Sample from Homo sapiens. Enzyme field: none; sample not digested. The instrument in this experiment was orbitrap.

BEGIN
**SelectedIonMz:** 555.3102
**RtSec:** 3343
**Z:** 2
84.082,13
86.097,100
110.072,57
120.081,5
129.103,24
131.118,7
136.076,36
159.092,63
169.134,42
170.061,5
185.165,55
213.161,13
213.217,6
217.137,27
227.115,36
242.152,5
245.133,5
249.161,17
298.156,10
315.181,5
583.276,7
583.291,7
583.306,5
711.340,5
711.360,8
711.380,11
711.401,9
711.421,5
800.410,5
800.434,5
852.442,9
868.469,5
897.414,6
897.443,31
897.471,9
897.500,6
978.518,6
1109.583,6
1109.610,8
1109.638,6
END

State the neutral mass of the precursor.
Result 1108.606 Da; calc: (m/z − 1.00728) × 2.

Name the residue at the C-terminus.
A, alanine.

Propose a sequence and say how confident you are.
VLWKDIQHA (very likely, 95%)

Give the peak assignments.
{"immonium L/I": 86.10, "immonium W": 159.09, "immonium H": 110.07, "a2+": 185.17, "y2+": 227.12, "immonium K-NH3": 84.08, "b2+": 213.16, "y6+": 711.38, "y7+": 897.47, "parent+": 1109.61, "y5+": 583.29, "internal IQ": 242.15, "internal WK": 315.18}

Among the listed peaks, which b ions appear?
b2.

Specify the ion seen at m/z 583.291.
m/z 583.291: y5+, the last 5 residues (DIQHA), charge 1+.

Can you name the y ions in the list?
y2, y5, y6 and y7.